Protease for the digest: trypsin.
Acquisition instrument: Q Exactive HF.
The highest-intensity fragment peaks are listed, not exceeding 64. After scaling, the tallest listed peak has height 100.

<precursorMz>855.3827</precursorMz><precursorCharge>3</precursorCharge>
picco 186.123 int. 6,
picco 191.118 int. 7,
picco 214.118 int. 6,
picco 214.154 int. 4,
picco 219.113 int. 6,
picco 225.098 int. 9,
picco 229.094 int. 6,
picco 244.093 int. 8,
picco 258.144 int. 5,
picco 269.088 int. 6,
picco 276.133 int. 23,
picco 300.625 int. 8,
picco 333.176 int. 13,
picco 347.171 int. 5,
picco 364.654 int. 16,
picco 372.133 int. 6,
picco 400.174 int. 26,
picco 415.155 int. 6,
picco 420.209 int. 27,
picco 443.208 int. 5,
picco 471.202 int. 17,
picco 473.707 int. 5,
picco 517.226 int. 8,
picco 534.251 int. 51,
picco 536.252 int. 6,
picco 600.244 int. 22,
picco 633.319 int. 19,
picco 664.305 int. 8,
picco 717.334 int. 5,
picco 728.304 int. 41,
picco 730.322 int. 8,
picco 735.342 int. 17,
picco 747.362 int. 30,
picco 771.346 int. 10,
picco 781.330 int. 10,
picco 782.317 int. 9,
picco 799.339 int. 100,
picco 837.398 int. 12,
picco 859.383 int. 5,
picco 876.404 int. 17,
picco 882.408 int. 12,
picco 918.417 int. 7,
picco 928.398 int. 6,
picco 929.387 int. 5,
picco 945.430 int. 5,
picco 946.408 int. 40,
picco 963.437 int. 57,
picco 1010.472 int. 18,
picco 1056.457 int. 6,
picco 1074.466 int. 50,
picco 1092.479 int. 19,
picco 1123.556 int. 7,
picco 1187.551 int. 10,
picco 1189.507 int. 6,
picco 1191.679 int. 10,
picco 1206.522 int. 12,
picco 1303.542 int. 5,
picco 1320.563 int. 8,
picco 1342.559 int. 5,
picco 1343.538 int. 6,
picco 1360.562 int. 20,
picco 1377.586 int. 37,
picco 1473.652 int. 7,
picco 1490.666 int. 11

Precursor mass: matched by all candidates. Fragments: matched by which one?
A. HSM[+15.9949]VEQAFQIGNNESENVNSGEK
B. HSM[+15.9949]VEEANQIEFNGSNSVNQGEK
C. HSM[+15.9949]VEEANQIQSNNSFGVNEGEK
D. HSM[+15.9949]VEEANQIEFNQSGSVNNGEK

HSM[+15.9949]VEQAFQIGNNESENVNSGEK, candidate A. b and y ions with a match: 25 for A, 7 for B, 7 for C and 8 for D.

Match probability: 99%
Peaks accounted for:
y3: 333.176
y4: 420.209
y5: 534.251
y6: 633.319
y7: 747.362
y8: 876.404
y9: 963.437
y10: 1092.479
y11: 1206.522
y12: 1320.563
y13: 1377.586
y14: 1490.666
b2: 225.098
b3: 372.133
b4: 471.202
b5: 600.244
b5^2: 300.625
b6: 728.304
b6^2: 364.654
b7: 799.339
b7^2: 400.174
b8: 946.408
b8^2: 473.707
b9: 1074.466
b10: 1187.551
y2-H2O: 258.144
y5-NH3: 517.226
y8-NH3: 859.383
y9-H2O: 945.430
y12-NH3: 1303.542
y13-NH3: 1360.562
y14-NH3: 1473.652
b6-CH4SO: 664.305
b7-CH4SO: 735.342
b7-H2O: 781.330
b7-NH3: 782.317
b8-CH4SO: 882.408
b8-H2O: 928.398
b8-NH3: 929.387
b9-CH4SO: 1010.472
b9-H2O: 1056.457
b10-CH4SO: 1123.556
a4: 443.208
a7: 771.346
a8: 918.417
internal-NV-CO: 186.123
internal-AF-CO: 191.118
internal-NV: 214.118
internal-AF: 219.113
internal-NN: 229.094
internal-NE: 244.093
internal-FQ: 276.133
internal-QAF: 347.171
internal-GNNE: 415.155